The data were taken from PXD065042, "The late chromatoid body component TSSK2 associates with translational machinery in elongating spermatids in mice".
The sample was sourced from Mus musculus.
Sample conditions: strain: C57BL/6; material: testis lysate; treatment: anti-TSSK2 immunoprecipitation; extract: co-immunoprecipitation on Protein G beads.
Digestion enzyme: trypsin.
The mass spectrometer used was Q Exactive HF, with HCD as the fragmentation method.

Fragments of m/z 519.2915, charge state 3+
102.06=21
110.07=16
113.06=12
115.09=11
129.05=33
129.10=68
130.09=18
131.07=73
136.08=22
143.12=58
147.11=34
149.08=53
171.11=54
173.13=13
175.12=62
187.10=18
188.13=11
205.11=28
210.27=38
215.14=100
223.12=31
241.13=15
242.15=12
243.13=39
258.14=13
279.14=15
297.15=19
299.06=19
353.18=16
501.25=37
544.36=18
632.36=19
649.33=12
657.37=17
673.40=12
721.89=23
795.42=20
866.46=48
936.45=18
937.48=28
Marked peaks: 175.12 (y1); 544.36 (y4); 673.40 (y5); 657.37 (y10++); 721.89 (y11++); 243.13 (b2); 215.14 (a2); 102.06 (E immonium)
Match: LEELRNQELQKR
How sure: 0.90
Next best: -
Modifications: none
Chemical formula: C65H114N22O22
Monoisotopic mass: 1554.8478 Da
Precursor mass error: +3.1 ppm
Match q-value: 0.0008
Another precursor seems to contribute: VAAYDKLEK [z=2] - 147.11 (y1); 171.11 (b2); 242.15 (b3); 632.36 (y5); 795.42 (y6); 866.46 (y7)